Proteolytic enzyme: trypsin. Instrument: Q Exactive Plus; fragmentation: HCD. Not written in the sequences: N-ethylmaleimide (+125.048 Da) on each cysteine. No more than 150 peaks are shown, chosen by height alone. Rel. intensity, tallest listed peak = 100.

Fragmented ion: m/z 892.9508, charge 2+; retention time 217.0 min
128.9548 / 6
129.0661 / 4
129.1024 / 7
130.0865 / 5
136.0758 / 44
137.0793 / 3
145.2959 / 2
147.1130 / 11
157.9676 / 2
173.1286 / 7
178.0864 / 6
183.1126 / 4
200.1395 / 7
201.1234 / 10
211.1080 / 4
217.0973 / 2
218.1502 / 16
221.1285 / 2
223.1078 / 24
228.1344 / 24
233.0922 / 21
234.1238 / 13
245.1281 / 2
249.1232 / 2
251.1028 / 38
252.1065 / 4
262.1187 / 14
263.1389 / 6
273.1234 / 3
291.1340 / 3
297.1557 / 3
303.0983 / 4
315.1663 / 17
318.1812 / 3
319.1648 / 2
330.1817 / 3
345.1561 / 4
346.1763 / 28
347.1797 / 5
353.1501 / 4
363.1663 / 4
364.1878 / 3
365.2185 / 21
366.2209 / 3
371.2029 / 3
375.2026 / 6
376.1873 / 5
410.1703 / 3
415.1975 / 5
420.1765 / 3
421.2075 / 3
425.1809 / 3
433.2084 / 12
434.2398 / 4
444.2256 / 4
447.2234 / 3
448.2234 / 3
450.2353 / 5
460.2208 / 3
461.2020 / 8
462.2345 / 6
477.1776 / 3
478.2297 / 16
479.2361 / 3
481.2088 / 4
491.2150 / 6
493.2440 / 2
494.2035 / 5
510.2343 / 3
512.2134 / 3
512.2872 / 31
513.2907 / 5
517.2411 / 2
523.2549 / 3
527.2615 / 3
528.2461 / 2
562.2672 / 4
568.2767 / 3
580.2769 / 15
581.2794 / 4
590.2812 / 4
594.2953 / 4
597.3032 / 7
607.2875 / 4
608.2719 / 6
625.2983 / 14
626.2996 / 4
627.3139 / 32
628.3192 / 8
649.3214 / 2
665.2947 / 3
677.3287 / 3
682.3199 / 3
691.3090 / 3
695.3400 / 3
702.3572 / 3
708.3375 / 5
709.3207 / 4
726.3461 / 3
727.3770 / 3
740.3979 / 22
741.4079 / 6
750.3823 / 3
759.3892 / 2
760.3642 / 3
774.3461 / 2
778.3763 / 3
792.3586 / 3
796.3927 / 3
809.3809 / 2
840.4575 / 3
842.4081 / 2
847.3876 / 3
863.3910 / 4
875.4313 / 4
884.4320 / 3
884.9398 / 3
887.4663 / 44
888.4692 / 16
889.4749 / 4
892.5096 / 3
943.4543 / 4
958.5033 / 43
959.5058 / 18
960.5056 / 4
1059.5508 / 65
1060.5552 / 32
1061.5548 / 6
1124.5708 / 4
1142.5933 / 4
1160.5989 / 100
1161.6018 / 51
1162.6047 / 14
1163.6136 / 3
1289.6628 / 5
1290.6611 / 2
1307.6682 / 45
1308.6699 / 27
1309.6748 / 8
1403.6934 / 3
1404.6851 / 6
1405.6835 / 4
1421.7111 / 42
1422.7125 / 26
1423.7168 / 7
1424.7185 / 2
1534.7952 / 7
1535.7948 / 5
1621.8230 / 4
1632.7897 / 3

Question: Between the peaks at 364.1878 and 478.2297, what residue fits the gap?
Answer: The spacing of 114.0419 matches asparagine (N), whose residue mass is 114.0429.

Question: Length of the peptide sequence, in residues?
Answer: Peptide length = 15 residues.

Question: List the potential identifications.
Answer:
#1 YSLNFTTAFIDFFAK [very strong]

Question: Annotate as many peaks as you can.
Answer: 1160.60 is y10 | 1059.55 is y9 | 1161.60 is y10 isotope | 1307.67 is y11 | 887.47 is y7 | 136.08 is immonium Y | 958.50 is y8 | 1421.71 is y12 | 251.10 is b2 | 1060.56 is y9 isotope | 627.31 is y5 | 512.29 is y4 | 346.18 is b3-H2O | 1308.67 is y11 isotope | 1422.71 is y12 isotope | 223.11 is a2 | 228.13 is internal LN | 740.40 is y6 | 365.22 is y3 | 233.09 is b2-H2O | 959.51 is y8 isotope | 315.17 is internal SLN | 478.23 is b4 | 218.15 is y2 | 888.47 is y7 isotope | 262.12 is internal NF | 625.30 is b5 | 1162.60 is y10 2nd isotope | 234.12 is internal NF-CO | 147.11 is y1 | 201.12 is y2-NH3 | 1309.67 is y11 2nd isotope | 461.20 is b4-NH3 | 628.32 is y5 isotope | 129.10 is y1-H2O | 1423.72 is y12 2nd isotope | 200.14 is y2-H2O | 1534.80 is y13 | 597.30 is a5 | 1061.55 is y9 2nd isotope | 741.41 is y6 isotope | 1404.69 is y12-NH3 | 375.20 is internal LNF | 608.27 is b5-NH3 | 462.23 is internal SLNF | 130.09 is y1-NH3 | 513.29 is y4 isotope | 376.19 is internal FID | 708.34 is b6-H2O | 1535.79 is y13 isotope | 450.24 is a4 | 1289.66 is y11-H2O | 347.18 is b3-H2O isotope | 889.47 is y7 2nd isotope | 709.32 is b6-NH3 | 345.16 is internal NFT-H2O | 481.21 is internal DFFA | 626.30 is b5 isotope | 1621.82 is y14 | 607.29 is b5-H2O | 252.11 is b2 isotope | 363.17 is internal NFT | 1142.59 is y10-H2O | 960.51 is y8 2nd isotope | 1405.68 is y12-NH3 isotope | 137.08 is immonium Y isotope | 884.43 is p-NH3²⁺ | 421.21 is internal FTTA | 364.19 is b3 | 447.22 is internal AFID | 702.36 is y12-H2O²⁺ | 1163.61 is y10 3rd isotope | 366.22 is y3 isotope | 410.17 is internal DFF | 460.22 is b4-H2O | 1403.69 is y12-H2O | 479.24 is b4 isotope | 523.25 is internal FIDF | 297.16 is internal SLN-H2O | 884.94 is p-NH3²⁺ isotope | 726.35 is b6 | 1290.66 is y11-H2O isotope | 1424.72 is y12 3rd isotope | 809.38 is b7-H2O | 249.12 is internal FT | 221.13 is internal FT-CO | 759.39 is y13-NH3²⁺

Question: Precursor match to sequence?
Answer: The theoretical value, m/z 892.9483, yields a relative error of +2.8 ppm.

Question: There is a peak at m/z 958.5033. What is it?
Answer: That's y8 at m/z 958.5033, in other words the last 8 residues (AFIDFFAK), charge 1+.

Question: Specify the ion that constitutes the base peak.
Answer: m/z 1160.5989 = y10; the last 10 residues (TTAFIDFFAK), charge 1+.